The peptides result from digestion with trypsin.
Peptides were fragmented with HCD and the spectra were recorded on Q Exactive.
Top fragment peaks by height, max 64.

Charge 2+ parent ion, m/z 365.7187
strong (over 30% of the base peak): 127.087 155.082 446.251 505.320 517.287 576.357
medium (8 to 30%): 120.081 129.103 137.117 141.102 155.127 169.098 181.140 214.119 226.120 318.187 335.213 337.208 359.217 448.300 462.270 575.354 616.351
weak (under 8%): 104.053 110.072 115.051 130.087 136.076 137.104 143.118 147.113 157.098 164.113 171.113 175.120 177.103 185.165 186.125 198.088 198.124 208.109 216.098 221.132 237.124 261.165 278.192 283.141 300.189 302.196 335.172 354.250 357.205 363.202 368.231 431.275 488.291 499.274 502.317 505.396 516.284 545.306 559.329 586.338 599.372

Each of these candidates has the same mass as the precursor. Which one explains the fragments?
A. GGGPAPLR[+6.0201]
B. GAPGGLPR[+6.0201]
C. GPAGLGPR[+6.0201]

C (GPAGLGPR[+6.0201]).

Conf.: very high, 99%
Fragment assignments: 576.357 [y_6+], 127.087 [a_2+], 505.320 [y_5+], 155.082 [b_2+], 335.213 [y_3+], 337.208 [y_7++], 318.187 [y_3-NH3+], 448.300 [y_4+], 226.120 [b_3+], 181.140 [y_1+], 141.102 [int PA-CO], 169.098 [int PA], 261.165 [y_2-NH3+], 143.118 [int GL-CO], 283.141 [b_4+], 171.113 [int GL], 431.275 [y_4-NH3+], 488.291 [y_5-NH3+], 278.192 [y_2+], 198.124 [a_3+], 357.205 [p-NH3++], 208.109 [b_3-H2O+], 559.329 [y_6-NH3+], 164.113 [y_1-NH3+]